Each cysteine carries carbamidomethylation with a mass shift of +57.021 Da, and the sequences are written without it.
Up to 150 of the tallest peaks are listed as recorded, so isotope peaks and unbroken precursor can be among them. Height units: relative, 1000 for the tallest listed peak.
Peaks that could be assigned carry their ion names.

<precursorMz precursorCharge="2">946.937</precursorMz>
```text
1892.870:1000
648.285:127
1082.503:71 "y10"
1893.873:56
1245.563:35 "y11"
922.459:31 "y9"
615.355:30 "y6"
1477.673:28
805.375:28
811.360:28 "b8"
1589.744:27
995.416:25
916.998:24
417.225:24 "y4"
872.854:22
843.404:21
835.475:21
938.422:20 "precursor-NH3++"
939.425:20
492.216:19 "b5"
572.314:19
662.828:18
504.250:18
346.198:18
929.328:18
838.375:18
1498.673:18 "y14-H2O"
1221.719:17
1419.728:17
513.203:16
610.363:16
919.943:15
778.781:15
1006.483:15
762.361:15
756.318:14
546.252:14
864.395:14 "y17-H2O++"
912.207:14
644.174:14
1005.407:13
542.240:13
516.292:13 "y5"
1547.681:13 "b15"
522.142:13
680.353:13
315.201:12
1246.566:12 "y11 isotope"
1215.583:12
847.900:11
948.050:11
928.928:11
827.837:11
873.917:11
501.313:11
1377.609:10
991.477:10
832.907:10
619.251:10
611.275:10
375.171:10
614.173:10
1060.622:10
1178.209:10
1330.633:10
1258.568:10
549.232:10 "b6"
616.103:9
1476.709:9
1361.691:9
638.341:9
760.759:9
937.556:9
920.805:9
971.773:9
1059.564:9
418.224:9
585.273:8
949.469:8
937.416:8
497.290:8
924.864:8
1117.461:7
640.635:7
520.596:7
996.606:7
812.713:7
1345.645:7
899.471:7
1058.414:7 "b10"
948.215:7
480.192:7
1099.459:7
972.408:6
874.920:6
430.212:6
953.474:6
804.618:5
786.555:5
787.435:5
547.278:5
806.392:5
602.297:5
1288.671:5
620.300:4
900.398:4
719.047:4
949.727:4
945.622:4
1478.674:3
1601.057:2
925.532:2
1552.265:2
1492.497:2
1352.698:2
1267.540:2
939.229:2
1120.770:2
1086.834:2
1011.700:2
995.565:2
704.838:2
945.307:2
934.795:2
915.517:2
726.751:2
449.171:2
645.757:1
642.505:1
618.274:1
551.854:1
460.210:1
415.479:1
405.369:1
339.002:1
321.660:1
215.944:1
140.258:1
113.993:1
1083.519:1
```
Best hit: FASADGVYCSGYVVANGR (0.90)
Modifications: only the fixed ones
Theoretical neutral mass: 1891.8523 Da
Matched intensity: 13%
Backbone bonds with an ion: 10 of 17
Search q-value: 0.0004
Precursor neutral mass: 1891.859 Da
Residues the ladder does not order: F1-D5, G11-Y12, N16-R18

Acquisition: The sample material stems from Phytophthora nicotianae. Sample conditions: material: zoospore flagella membrane fraction; time: zoospore stage; medium: V8 liquid medium, then 2% water agar for 7 days, zoospores released in water; extract: membrane-enriched (Mem-PER), SDS-PAGE gel band in-gel tryptic digest. The protease here was trypsin. Tandem mass spectra were obtained on timsTOF Pro.